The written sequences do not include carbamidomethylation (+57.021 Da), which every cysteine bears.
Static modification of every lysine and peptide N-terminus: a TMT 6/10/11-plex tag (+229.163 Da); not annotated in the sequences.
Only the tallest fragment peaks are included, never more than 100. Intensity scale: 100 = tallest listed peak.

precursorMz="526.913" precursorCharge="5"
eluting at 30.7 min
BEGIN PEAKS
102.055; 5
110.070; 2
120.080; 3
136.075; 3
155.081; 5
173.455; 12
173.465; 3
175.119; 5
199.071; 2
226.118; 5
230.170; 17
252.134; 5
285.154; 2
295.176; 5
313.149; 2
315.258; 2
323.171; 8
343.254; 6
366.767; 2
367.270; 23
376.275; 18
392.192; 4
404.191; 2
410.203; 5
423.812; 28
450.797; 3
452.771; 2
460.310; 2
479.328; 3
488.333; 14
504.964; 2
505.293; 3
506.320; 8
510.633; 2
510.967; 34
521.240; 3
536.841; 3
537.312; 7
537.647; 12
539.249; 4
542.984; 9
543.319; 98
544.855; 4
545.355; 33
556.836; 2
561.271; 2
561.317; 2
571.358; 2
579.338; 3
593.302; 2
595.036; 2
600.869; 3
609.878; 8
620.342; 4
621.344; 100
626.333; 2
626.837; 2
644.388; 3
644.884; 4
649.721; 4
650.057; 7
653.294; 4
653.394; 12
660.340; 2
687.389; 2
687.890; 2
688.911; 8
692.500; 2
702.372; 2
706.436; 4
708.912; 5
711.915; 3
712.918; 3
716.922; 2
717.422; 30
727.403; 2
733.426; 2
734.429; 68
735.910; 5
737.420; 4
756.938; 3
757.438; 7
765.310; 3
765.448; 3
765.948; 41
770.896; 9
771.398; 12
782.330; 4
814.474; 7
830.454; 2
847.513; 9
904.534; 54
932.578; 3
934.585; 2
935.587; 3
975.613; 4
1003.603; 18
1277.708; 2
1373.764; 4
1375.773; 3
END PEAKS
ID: LYDILGVPPGASENELKK
Confidence in the match: 99%
Calculated mass: 2629.5299 Da; Share of listed intensity explained: 78%; Bonds covered: 17 of 17; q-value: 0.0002; Protein: DnaJ homolog subfamily A member 2 (DNAJA2, O60884); Organism: Homo sapiens; Order taken from the database: none
Annotation:
621.34 → b3
543.32 → y11³⁺
734.43 → b4
904.53 → b6
765.95 → y10²⁺
510.97 → y10³⁺
545.36 → y5²⁺
717.42 → y9²⁺
423.81 → y3²⁺
367.27 → y2²⁺
1003.60 → b7
376.28 → y1
230.17 → intact tag
488.33 → y4²⁺
653.39 → y7²⁺
847.51 → b5
323.17 → int(PPGA)
609.88 → y6²⁺
506.32 → b2
688.91 → y8²⁺
814.47 → y11²⁺
757.44 → y10-NH3²⁺
343.25 → b1
252.13 → int(PPG)
155.08 → int(PG)
410.20 → int(PPGAS)
226.12 → int(PGA)
708.91 → y9-NH3²⁺
102.06 → immonium E
644.88 → y7-NH3²⁺
539.25 → int(PPGASE)
706.44 → a4
975.61 → a7
136.08 → immonium Y
536.84 → y5-NH3²⁺
600.87 → y6-H2O²⁺
756.94 → y10-H2O²⁺
644.39 → y7-H2O²⁺
479.33 → y4-H2O²⁺
313.15 → int(PGAS)
315.26 → a1

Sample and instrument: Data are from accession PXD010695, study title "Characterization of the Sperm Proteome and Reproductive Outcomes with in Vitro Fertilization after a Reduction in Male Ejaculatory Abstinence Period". Origin (species): Homo sapiens. The sample: material: sperm from semen; clinical group: normal. Digestion was done with trypsin. Note that the data were acquired on Orbitrap Fusion with HCD fragmentation.